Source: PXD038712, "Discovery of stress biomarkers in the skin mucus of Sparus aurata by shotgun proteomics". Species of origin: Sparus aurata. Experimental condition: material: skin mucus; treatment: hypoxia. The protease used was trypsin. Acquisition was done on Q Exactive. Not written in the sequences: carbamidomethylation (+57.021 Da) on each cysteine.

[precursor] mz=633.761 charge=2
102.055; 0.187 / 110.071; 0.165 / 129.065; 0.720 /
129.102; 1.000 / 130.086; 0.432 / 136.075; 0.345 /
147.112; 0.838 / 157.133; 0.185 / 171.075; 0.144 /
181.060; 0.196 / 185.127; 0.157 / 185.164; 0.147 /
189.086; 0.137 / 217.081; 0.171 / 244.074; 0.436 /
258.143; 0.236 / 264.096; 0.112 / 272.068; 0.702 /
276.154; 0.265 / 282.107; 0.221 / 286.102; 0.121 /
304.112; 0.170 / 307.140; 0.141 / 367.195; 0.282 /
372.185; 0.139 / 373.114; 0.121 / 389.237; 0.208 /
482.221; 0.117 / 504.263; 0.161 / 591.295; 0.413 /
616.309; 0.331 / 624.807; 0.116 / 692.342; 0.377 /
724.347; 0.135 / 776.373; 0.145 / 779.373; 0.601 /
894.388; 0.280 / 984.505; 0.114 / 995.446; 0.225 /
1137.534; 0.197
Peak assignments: 147.112 (y1), 276.154 (y2), 389.237 (y3), 504.263 (y4), 591.295 (y5), 692.342 (y6), 779.373 (y7), 995.446 (y9), 272.068 (b2), 373.114 (b3), 129.102 (y1-H2O), 130.086 (y1-NH3), 258.143 (y2-H2O), 244.074 (a2), 171.075 (ST-H2O internal), 189.086 (ST internal), 217.081 (TD internal), 286.102 (TDS-H2O internal), 304.112 (TDS internal), 102.055 (imm. E)
Likeliest peptide: [Gln->pyro-Glu]-QCTDSTSDLEK, probability 99%
Modifications: cyclisation to pyroglutamate on the N-terminus
Formula: C49H79N13O24S
Matched intensity: 62%
Cleavages seen: 9 of 10
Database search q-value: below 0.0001
Stretches of unproven order: Q1-C2